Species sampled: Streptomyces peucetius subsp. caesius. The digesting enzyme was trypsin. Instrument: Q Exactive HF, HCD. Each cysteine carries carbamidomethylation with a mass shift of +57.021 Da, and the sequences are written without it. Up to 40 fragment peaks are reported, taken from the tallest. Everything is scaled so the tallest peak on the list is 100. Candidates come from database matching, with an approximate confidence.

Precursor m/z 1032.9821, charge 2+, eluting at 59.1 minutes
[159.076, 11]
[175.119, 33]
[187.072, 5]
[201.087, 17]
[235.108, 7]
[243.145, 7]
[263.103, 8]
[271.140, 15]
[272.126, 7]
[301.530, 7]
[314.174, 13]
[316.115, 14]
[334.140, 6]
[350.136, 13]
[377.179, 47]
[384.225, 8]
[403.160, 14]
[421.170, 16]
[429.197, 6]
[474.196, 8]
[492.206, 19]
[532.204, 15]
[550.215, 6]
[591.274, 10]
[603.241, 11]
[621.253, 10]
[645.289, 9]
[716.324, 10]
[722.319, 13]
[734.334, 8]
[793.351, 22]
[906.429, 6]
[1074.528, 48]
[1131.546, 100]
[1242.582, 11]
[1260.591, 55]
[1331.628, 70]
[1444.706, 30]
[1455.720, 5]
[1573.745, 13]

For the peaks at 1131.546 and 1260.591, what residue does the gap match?
Spacing 129.045 -> glutamate (E), residue mass 129.043.

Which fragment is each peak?
175.119: y1
377.179: y3
591.274: y5
722.319: y6
793.351: y7
906.429: y8
1074.528: y10
1131.546: y11
1260.591: y12
1331.628: y13
1444.706: y14
159.076: b2
421.170: b4
492.206: b5
621.253: b6
734.334: b7
1573.745: b16
1242.582: y12-H2O
403.160: b4-H2O
474.196: b5-H2O
603.241: b6-H2O
716.324: b7-H2O
187.072: internal DA
201.087: internal AE
235.108: internal SF
263.103: internal FD
316.115: internal DAE
334.140: internal FDA
350.136: internal SFD
429.197: internal DAEL

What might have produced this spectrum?
- ASFDAELAEGPALAMVDSDR - 99%

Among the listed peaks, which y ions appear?
y1, y3, y5, y6, y7, y8, y10, y11, y12, y13 and y14.

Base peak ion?
The peak at m/z 1131.546 comes from y11, that is, the last 11 residues (GPALAMVDSDR), charge 1+.

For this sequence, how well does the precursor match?
Computed m/z 1032.9808, giving +1.3 ppm error.

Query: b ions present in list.
b2, b4, b5, b6, b7 and b16.